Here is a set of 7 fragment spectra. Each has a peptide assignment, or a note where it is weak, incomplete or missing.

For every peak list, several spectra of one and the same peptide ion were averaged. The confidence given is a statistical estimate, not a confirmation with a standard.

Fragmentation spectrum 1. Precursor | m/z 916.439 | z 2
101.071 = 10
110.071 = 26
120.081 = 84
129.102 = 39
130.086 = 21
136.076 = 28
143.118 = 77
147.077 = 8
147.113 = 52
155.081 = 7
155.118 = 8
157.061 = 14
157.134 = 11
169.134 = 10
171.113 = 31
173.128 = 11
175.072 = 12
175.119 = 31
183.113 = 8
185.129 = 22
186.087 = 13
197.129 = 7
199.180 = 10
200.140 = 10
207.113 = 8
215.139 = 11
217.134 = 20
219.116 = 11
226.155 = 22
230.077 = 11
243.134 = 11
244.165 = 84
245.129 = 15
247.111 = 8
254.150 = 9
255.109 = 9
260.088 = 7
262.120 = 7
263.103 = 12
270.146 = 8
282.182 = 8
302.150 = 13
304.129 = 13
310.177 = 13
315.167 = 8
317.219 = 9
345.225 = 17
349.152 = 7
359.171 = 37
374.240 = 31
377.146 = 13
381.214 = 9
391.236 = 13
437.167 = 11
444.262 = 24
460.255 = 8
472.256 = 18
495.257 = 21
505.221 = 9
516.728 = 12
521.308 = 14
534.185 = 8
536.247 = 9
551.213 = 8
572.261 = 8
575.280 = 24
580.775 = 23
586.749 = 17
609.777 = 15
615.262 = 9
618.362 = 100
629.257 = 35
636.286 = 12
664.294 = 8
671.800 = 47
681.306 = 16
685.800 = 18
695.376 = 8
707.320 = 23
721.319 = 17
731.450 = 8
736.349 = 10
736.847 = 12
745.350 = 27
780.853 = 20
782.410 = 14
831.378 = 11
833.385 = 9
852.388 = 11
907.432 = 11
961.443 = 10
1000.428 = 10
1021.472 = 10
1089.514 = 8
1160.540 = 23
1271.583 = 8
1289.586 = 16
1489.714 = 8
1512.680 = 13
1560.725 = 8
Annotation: 120.081 = Imm-F | 147.113 = y1 | 129.102 = y1-H2O | 136.076 = Imm-Y | 130.086 = y1-NH3 | 495.257 = y4 | 782.410 = y7 | 157.061 = b2-H2O | 310.177 = y2 | 304.129 = b3-H2O | 175.072 = b2 | 907.432 = precursor-H2O²⁺ | 437.167 = b4 | 381.214 = y3 | 551.213 = b5 | 664.294 = b6 | 695.376 = y6 | 534.185 = b5-NH3 | 147.077 = a2
Best match: SSFN(+0.98)NIN(+0.98)ASISSINAYK
Reliability: highly likely, 90%
Lower-ranked matches: SSFNN(+0.98)IN(+0.98)ASISSINAYK [less likely, 10%]
The doubt is over which residue is modified.
Bonds covered: 10 of 16 | Source protein: Outer membrane protein TolC (tolC, P02930) | Protein's organism: Escherichia coli

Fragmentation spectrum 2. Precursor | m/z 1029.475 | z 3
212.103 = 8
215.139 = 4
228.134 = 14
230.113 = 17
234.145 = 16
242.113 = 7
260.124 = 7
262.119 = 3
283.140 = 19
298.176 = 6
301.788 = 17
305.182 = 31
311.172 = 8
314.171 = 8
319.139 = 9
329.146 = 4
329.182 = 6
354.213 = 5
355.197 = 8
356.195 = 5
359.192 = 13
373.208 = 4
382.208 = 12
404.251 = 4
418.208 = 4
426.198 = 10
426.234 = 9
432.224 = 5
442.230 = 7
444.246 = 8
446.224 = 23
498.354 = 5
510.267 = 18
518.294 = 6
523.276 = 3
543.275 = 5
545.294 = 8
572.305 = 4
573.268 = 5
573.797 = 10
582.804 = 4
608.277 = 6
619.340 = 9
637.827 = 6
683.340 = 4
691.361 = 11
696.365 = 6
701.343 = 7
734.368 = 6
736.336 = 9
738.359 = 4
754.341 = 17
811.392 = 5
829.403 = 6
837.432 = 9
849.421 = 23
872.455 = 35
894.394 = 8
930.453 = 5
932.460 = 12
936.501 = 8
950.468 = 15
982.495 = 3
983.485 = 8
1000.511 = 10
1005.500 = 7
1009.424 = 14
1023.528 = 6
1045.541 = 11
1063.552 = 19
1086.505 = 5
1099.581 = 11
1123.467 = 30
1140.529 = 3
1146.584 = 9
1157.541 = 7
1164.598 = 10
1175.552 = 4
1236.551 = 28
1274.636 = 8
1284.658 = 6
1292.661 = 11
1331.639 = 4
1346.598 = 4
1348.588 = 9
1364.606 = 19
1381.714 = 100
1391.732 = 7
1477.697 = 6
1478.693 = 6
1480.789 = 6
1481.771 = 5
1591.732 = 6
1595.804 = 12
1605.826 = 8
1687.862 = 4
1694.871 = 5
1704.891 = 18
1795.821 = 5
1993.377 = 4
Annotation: 1348.588 = y26-H2O²⁺ | 426.234 = b5-H2O | 355.197 = b4-H2O | 1274.636 = b14 | 444.246 = b5 | 1157.541 = b13-H2O | 260.124 = b3 | 242.113 = b3-H2O | 701.343 = b7 | 829.403 = b9 | 1478.693 = b16 | 930.453 = b10 | 811.392 = b9-H2O | 1086.505 = b12-H2O | 572.305 = b6 | 373.208 = b4 | 683.340 = b7-H2O | 1175.552 = b13 | 1331.639 = b15
Best match: TASLAQEGATSSAVGFN(+0.98)IQLN(+0.98)DC(+57.02)DTTVADK
Reliability: highly likely, 90%
Bonds covered: 11 of 29

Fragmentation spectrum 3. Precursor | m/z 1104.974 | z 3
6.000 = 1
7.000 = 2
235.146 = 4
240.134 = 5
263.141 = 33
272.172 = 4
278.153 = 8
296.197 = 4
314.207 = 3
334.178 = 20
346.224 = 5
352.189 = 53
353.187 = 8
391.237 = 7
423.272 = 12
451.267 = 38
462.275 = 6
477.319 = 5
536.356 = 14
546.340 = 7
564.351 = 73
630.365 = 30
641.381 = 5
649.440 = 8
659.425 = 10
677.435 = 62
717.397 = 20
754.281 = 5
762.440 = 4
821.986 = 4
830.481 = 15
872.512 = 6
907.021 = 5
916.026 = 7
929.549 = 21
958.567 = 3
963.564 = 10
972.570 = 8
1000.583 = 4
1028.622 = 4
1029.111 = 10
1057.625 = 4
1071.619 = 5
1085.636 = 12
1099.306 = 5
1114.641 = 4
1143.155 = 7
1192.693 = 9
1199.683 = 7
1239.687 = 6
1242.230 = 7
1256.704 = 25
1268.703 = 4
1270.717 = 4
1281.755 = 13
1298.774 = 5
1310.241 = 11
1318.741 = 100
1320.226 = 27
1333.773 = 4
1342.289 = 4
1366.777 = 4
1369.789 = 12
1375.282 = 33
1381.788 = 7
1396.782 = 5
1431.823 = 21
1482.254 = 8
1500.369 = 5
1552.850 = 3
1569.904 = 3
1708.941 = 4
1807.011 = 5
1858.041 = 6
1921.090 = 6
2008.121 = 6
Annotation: 1318.741 = y26²⁺ | 564.351 = b5 | 677.435 = b6 | 451.267 = b4 | 1375.282 = y27²⁺ | 630.365 = y6 | 1256.704 = y13 | 929.549 = y9 | 1431.823 = y28²⁺ | 717.397 = y7 | 830.481 = y8 | 536.356 = a5 | 423.272 = a4 | 1369.789 = y14 | 1085.636 = y11 | 1310.241 = y26-NH3²⁺ | 1029.111 = b19²⁺ | 963.564 = b18-H2O²⁺ | 659.425 = b6-H2O | 1192.693 = b23²⁺ | 649.440 = a6 | 972.570 = b18²⁺ | 278.153 = y2 | 916.026 = b17²⁺ | 1242.230 = b24²⁺ | 1143.155 = b22²⁺ | 546.340 = b5-H2O | 391.237 = y3 | 1199.683 = y12 | 462.275 = y4 | 1239.687 = y13-NH3 | 872.512 = b16²⁺ | 477.319 = LHLI internal | 1500.369 = y29²⁺ | 240.134 = PAA internal | 1099.306 = precursor-NH3³⁺ | 907.021 = b17-H2O²⁺ | 1298.774 = b25²⁺ | 296.197 = b3-H2O | 1000.583 = y29³⁺ | 1366.777 = y27-NH3²⁺ | 1028.622 = y10 | 1333.773 = b26-NH3²⁺ | 1114.641 = b21²⁺ | 821.986 = b15²⁺ | 1342.289 = b26²⁺ | 1057.625 = b20²⁺ | 314.207 = b3 | 1569.904 = y16
Best match: TVLHLIPSGILRENVTSIIGNGVVLSPAALMK
Reliability: almost certain, 99%
Bonds covered: 19 of 31 | Source protein: Adenylosuccinate synthetase (purA, P0A7D4) | Protein's organism: Escherichia coli

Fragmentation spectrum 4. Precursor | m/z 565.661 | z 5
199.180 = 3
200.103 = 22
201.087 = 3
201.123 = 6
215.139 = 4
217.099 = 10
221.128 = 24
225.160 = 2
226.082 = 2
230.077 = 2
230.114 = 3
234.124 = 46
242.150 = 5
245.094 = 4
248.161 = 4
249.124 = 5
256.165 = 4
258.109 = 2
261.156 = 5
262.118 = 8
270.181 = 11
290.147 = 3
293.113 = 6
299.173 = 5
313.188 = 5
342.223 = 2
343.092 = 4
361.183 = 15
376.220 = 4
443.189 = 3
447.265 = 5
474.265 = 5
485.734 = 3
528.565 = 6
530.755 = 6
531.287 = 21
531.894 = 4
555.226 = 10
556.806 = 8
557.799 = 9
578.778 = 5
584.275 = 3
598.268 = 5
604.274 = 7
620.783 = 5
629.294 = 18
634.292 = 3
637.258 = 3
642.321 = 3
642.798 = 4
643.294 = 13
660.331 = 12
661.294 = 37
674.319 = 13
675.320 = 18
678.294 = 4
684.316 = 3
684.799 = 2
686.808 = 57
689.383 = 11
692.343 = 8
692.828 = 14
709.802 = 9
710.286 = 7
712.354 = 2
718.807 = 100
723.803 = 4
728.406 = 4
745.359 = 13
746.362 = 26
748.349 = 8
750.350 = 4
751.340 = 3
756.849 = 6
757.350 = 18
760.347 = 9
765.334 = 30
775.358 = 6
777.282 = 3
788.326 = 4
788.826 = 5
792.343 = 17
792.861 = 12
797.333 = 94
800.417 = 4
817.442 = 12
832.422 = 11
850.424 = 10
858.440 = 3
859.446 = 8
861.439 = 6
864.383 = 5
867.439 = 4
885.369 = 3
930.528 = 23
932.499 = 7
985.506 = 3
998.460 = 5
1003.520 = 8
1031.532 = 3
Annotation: 221.128 = a2 | 757.350 = y13²⁺ | 692.828 = y12²⁺ | 643.294 = y11²⁺ | 792.861 = y14²⁺ | 748.349 = y13-H2O²⁺ | 578.778 = y10²⁺ | 620.783 = b11²⁺ | 249.124 = b2 | 998.460 = b9 | 684.316 = y12-NH3²⁺ | 634.292 = y11-H2O²⁺ | 885.369 = b8 | 443.189 = b8²⁺
Best match: TFDTHPEGLNQAEVESAREQHGEN(+0.98)K
Reliability: more likely than not, 75%
Lower-ranked matches: TFDTHPEGLN(+0.98)QAEVESAREQHGENK [less likely, 10%]
The doubt is over which residue is modified.
Source protein: Magnesium-transporting ATPase, P-type 1 (mgtA, P0ABB8) | Protein's organism: Escherichia coli

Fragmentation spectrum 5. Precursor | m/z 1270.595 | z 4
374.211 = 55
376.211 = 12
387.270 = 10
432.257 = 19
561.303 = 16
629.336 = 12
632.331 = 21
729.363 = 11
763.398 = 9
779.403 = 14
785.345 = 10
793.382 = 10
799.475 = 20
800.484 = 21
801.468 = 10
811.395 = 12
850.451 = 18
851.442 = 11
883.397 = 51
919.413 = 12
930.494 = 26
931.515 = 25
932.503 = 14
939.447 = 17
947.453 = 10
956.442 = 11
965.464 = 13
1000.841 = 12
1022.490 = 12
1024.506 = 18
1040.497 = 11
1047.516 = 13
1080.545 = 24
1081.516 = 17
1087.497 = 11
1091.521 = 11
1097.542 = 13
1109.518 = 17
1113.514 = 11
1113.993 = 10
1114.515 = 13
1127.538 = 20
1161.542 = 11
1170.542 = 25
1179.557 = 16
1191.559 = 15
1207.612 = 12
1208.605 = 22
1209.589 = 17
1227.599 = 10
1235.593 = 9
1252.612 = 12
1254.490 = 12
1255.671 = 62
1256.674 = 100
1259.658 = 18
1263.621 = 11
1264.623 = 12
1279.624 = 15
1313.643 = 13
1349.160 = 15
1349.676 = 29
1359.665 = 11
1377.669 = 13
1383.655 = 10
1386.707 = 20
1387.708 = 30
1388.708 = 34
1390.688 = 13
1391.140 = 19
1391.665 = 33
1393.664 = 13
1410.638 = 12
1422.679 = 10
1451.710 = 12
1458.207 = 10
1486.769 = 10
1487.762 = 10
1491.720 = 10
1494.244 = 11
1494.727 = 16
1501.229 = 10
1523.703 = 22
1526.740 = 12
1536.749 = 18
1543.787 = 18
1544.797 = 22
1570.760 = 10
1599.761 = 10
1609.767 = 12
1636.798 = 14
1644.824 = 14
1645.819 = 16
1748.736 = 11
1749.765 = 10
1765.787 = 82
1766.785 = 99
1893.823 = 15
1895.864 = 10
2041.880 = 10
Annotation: 1766.785 = y15 | 1170.542 = b21-H2O²⁺ | 1080.545 = y9 | 1523.703 = b14 | 1208.605 = y10 | 632.331 = y5 | 1127.538 = b10 | 432.257 = y3 | 850.451 = y7 | 939.447 = b8 | 1109.518 = b10-H2O | 1209.589 = y10 13C | 1179.557 = b21²⁺ | 561.303 = y4 | 1191.559 = y10-NH3 | 1279.624 = y11 | 1893.823 = b17-H2O | 1636.798 = b15 | 779.403 = y6 | 1114.515 = b20-NH3²⁺ | 1377.669 = y12-NH3 | 1393.664 = b13-NH3 | 811.395 = b7 | 1022.490 = b9-H2O | 919.413 = y16²⁺ | 1410.638 = b13 | 851.442 = y7 13C | 956.442 = b17²⁺ | 1040.497 = b9 | 1748.736 = y15-H2O | 1749.765 = y15-NH3 | 1227.599 = b22-NH3²⁺ | 2041.880 = y18 | 793.382 = b7-H2O | 947.453 = b17-H2O²⁺ | 1113.993 = b20-H2O²⁺
Best match: TTHQETLQTSPDAILN(+0.98)C(+57.02)MTTIIIN(+0.98)PELFGAPDC(+57.02)N(+0.98)AQTEAFAEWVK
Reliability: highly likely, 90%
Bonds covered: 20 of 44 | Source protein: Hydroxycarboxylate dehydrogenase B (hcxB, P30178) | Protein's organism: Escherichia coli

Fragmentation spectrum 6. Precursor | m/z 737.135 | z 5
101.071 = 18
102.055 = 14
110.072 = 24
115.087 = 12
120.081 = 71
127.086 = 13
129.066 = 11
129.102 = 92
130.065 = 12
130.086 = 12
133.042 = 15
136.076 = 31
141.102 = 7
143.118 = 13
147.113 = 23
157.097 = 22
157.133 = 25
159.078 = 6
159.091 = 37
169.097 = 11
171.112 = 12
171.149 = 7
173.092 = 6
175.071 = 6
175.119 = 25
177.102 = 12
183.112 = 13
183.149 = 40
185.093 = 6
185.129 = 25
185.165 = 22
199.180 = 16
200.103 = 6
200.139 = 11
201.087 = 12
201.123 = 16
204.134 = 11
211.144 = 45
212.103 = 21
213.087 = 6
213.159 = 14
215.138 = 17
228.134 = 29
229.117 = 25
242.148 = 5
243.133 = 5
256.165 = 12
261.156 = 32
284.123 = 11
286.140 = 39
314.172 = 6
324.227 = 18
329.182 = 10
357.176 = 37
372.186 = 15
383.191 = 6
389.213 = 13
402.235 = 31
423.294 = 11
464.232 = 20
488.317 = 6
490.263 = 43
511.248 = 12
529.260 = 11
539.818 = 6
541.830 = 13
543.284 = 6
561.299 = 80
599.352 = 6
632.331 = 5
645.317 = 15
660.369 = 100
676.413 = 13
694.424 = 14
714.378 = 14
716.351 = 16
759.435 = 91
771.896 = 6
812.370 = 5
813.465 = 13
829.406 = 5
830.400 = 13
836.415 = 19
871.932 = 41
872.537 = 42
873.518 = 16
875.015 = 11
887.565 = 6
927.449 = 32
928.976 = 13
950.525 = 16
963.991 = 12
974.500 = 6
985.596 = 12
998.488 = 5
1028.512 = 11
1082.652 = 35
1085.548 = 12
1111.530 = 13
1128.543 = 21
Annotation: 129.102 = y1-H2O | 120.081 = Imm-F | 286.140 = y6-NH3²⁺ | 159.091 = Imm-W | 927.449 = y10 | 136.076 = Imm-Y | 402.235 = y4 | 110.072 = Imm-H | 147.113 = y1 | 464.232 = y10²⁺ | 101.071 = Imm-Q | 716.351 = y8 | 645.317 = y7 | 133.042 = Imm-C(cam) | 102.055 = Imm-E | 830.400 = y9 | 130.086 = y1-NH3 | 204.134 = y2 | 175.071 = b2 | 998.488 = y11
Best match: SSEGGVFN(+0.98)NAAQVWNHTFYWNC(+57.02)LAPNAGGEPTGK
Reliability: less likely, 25%
Lower-ranked matches: SSEGGVFNN(+0.98)AAQVWNHTFYWNC(+57.02)LAPNAGGEPTGK [less likely, 25%]; SSEGGVFNNAAQVWN(+0.98)HTFYWNC(+57.02)LAPNAGGEPTGK [less likely, 20%]; SSEGGVFNNAAQVWNHTFYWN(+0.98)C(+57.02)LAPNAGGEPTGK [less likely, 20%]
The doubt is over which residue is modified.
Source protein: Superoxide dismutase [Fe] (sodB, P0AGD3) | Protein's organism: Escherichia coli

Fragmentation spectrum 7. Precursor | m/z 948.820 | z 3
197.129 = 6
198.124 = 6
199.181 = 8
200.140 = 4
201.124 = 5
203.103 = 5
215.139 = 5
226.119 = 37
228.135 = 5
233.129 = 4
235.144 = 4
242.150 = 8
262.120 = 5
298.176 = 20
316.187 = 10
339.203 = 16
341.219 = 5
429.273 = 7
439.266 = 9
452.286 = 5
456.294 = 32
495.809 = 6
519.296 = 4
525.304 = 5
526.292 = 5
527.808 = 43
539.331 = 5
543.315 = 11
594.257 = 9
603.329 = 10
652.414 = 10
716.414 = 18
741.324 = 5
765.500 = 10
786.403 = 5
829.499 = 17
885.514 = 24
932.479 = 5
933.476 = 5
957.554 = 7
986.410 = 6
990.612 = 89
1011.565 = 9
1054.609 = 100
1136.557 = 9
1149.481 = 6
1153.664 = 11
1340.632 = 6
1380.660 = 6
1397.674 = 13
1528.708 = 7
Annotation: 1054.609 = y9 | 990.612 = y9-CH4SO | 527.808 = y9²⁺ | 226.119 = PQ internal | 456.294 = y4 | 298.176 = b3-H2O | 716.414 = y6 | 829.499 = y7 | 339.203 = PQI internal | 1397.674 = b13 | 1153.664 = y10 | 543.315 = b5 | 652.414 = y6-CH4SO | 603.329 = y5 | 316.187 = b3 | 765.500 = y7-CH4SO | 439.266 = y4-NH3 | 1136.557 = b10 | 594.257 = PYFGE internal | 242.150 = QI internal | 957.554 = y8 | 1528.708 = b14 | 429.273 = b4 | 495.809 = y9-CH4SO²⁺ | 1380.660 = b13-NH3 | 197.129 = VP internal | 198.124 = PQ-CO internal | 228.135 = LN internal | 452.286 = PQIL internal | 933.476 = b8-NH3 | 526.292 = b5-NH3 | 786.403 = b7-NH3 | 741.324 = PYFGEF internal | 539.331 = y5-CH4SO | 525.304 = b5-H2O | 262.120 = FGG internal | 341.219 = LLN internal | 932.479 = b8-H2O | 215.139 = TL internal | 203.103 = b2 | 519.296 = y9-NH3²⁺ | 200.140 = LN-CO internal
Best match: TTLLNPYFGEFGGMYVPQILM(+15.99)PALR
Reliability: almost certain, 99%
Bonds covered: 14 of 24 | Source protein: Tryptophan synthase beta chain (trpB, P0A879) | Protein's organism: Escherichia coli

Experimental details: The sample was prepared from Escherichia coli. Method used for fragmentation: HCD.